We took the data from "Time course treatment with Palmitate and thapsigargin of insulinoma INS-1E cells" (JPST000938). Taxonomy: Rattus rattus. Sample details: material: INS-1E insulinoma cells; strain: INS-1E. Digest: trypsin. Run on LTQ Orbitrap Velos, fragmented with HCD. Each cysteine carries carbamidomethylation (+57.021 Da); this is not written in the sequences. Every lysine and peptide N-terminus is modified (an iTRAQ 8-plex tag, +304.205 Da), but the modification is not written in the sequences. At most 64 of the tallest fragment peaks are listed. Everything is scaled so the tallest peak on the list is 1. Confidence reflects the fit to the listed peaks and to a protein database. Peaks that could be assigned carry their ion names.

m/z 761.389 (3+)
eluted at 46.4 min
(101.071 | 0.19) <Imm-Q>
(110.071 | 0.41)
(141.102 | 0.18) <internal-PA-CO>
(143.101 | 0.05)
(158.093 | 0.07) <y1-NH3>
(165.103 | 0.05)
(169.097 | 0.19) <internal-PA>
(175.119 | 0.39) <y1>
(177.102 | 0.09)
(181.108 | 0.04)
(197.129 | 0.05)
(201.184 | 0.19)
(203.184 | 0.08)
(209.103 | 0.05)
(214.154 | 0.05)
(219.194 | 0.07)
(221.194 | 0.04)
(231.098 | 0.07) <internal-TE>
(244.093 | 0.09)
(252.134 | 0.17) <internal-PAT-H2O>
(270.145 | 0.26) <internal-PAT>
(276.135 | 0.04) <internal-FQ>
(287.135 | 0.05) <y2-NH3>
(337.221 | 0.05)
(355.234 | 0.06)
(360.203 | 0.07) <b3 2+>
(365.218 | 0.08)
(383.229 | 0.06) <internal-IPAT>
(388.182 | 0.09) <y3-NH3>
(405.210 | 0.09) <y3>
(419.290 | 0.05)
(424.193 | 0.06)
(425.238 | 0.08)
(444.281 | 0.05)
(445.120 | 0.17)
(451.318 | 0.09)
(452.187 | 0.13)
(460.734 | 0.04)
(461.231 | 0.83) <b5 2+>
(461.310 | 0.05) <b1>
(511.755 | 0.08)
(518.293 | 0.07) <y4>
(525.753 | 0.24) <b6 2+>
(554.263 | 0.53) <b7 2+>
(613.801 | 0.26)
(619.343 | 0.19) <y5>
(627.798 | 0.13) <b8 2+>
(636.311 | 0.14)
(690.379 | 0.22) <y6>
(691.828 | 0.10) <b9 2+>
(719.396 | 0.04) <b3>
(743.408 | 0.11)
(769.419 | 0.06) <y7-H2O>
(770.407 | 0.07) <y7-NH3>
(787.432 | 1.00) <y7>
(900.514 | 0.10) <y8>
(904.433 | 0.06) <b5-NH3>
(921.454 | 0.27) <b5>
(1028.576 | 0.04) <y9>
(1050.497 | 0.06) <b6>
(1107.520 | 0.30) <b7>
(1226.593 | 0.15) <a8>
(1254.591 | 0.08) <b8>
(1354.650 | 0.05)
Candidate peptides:
  REESDEGFQIPATITER, almost certain
PTMs: only the fixed ones
Formula: C90[13C]7H156N27[15N]O35
Matched intensity: 70%
Backbone bonds with an ion: 13 of 16
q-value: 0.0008
Protein match: Serine/threonine-protein kinase DCLK1 (Dclk1, A0A8I5ZWQ8)
Observed mass: 2281.145 Da